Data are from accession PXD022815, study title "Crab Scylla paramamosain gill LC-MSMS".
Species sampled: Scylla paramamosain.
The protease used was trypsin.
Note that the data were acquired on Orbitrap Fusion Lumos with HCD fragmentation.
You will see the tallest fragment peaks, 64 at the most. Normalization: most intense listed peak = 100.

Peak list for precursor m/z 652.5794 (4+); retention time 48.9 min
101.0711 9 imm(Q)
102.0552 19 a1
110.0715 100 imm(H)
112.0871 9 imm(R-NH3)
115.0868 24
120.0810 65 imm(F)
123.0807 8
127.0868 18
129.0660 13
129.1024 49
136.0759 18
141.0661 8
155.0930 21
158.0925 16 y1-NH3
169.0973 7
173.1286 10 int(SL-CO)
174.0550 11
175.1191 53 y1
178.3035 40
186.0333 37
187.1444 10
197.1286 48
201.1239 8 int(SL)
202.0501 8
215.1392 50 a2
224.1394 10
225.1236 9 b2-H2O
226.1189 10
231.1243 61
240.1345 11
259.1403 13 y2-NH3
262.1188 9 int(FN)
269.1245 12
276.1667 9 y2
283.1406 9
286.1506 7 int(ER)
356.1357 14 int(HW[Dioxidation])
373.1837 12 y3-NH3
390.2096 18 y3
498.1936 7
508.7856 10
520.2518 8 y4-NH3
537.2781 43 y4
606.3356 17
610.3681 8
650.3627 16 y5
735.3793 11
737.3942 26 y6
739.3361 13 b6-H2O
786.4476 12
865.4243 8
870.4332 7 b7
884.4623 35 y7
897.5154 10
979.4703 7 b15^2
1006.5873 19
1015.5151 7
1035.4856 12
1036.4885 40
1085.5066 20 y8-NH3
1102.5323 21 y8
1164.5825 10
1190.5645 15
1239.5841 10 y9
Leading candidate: ELNDERLLEQKHW[Dioxidation]FSLFNTR 0.90
Modified residues: dioxidation on W13
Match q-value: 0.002
Neutral mass: 2606.288 Da